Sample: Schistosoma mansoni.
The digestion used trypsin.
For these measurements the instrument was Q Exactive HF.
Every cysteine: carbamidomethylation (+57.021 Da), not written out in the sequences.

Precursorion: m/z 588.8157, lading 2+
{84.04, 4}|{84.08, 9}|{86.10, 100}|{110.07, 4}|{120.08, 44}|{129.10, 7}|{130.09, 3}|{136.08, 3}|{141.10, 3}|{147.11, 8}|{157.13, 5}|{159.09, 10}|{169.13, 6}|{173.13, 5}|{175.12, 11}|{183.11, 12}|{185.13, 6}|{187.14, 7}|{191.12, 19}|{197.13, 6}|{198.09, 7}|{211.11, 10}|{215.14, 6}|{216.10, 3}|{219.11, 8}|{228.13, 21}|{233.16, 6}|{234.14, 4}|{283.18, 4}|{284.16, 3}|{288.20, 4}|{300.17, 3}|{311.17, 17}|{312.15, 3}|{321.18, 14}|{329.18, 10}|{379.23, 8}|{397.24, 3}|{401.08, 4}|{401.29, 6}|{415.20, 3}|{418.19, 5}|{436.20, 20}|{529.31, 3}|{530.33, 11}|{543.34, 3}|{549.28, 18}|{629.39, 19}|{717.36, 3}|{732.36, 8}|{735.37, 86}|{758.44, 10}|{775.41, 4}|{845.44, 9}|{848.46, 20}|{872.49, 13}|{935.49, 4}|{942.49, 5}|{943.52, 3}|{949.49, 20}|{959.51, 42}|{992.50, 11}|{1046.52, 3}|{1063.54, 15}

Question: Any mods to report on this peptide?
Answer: Nope.

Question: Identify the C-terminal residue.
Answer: K = lysine.

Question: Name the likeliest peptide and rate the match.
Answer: LNTIWLDSSK, probability 0.99

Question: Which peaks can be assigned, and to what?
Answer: immonium K-17 (84.08); immonium L/I (86.10); y1-18 (129.10); y1-17 (130.09); y1 (147.11); immonium W (159.09); internal TI-28 (187.14); internal TI-18 (197.13); internal NT-18 (198.09); b2-17 (211.11); internal TI (215.14); internal NT (216.10); b2 (228.13); y2 (234.14); internal IW (300.17); b3-18 (311.17); b3-17 (312.15); y3 (321.18); b3 (329.18); internal WLD (415.20); y4-18 (418.19); y4 (436.20); y5 (549.28); y6-18 (717.36); y6 (735.37); y7 (848.46); y8 (949.49); y9-17 (1046.52); y9 (1063.54)
Probable co-eluting peptide: AFSNEVELLR [z=2] - y1 (175.12); b2 (219.11); y2 (288.20); y3 (401.29); y4 (530.33); y5 (629.39); y6 (758.44); y7 (872.49); y8 (959.51)